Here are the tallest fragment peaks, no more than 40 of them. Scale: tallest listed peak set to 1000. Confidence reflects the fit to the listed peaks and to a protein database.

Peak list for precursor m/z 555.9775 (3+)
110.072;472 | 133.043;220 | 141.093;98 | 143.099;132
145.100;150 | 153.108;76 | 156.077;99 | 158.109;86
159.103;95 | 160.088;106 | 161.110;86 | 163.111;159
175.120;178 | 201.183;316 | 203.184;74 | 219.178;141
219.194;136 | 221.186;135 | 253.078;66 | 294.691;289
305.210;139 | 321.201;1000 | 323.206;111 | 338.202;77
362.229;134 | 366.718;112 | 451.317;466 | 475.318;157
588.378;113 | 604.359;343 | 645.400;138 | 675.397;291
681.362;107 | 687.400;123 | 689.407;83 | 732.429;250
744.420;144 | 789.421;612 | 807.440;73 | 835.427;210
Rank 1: (+304.21)-GLEAC(+57.02)VSGHK(+304.21)
Certainty: very strong
Precursor error: -1.4 ppm
Bonds covered: 9 of 9
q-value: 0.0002
Organism: Penaeus vannamei
Precursor neutral mass: 1664.911 Da
Annotated peaks: {"451.317": "y1", "588.378": "y2", "294.691": "y2++", "645.400": "y3", "323.206": "y3++", "732.429": "y4", "366.718": "y4++", "362.229": "b1", "475.318": "b2", "604.359": "b3", "675.397": "b4", "835.427": "b5", "110.072": "imm H", "133.043": "imm C(cam)", "305.210": "tag ion"}

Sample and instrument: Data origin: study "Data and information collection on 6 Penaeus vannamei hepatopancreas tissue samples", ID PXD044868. The analysed material came from Penaeus vannamei. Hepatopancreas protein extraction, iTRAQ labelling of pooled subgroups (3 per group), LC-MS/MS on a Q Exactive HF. Enzyme used for proteolysis: trypsin. Instrument of acquisition: Q Exactive HF.